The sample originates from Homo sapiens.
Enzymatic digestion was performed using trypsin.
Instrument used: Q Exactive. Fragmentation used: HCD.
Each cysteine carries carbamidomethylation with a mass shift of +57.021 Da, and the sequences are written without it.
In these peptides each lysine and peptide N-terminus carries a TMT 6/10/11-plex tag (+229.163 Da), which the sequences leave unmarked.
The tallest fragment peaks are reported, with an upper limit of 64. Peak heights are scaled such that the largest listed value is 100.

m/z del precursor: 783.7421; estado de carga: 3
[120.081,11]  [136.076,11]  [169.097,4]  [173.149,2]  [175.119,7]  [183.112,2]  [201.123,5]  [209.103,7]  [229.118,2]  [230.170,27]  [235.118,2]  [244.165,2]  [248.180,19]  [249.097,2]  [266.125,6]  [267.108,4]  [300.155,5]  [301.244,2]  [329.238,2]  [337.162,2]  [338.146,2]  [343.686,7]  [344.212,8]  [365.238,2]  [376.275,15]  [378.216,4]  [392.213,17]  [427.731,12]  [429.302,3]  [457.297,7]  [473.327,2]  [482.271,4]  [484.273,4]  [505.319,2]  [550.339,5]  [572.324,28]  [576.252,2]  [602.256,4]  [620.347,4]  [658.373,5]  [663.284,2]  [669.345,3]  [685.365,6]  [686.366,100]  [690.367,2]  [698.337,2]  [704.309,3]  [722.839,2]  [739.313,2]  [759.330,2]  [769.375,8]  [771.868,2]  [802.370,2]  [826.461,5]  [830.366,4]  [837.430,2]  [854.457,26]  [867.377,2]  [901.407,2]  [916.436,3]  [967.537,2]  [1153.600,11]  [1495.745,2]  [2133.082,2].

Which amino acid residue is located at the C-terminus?
V, that is, valine.

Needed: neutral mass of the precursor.
A neutral mass of 2348.204 Da follows from (m/z − 1.00728) × 3.

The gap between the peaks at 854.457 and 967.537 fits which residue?
The peaks are 113.080 apart, matching leucine or isoleucine (L/I) with residue mass 113.084.

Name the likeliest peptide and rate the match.
NIDNPALADIYTEHAHQVV
Confidence in the match: secure, 99%

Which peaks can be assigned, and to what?
482.271 [y4] | 690.367 [y6] | 1495.745 [y13] | 344.212 [b1] | 457.297 [b2] | 572.324 [b3] | 686.366 [b4] | 854.457 [b6] | 967.537 [b7] | 1153.600 [b9] | 669.345 [b4-NH3] | 837.430 [b6-NH3] | 429.302 [a2] | 658.373 [a4] | 826.461 [a6] | 169.097 [internal PA] | 201.123 [internal ID-CO] | 209.103 [internal HA] | 229.118 [internal ID] | 249.097 [internal EH-H2O] | 266.125 [internal HQ] | 267.108 [internal EH] | 300.155 [internal LAD] | 337.162 [internal AHQ] | 338.146 [internal EHA] | 136.076 [imm(Y)] | 230.170 [intact tag]

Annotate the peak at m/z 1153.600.
Peak m/z 1153.600 -> b9: the first 9 residues (NIDNPALAD), charge 1+.

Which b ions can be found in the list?
b1, b2, b3, b4, b6, b7 and b9.

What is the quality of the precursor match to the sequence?
m/z calculated: 783.7394. Resulting error: +3.4 ppm.

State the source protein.
WD repeat-containing protein 1 (WDR1, O75083), residues 44 to 62.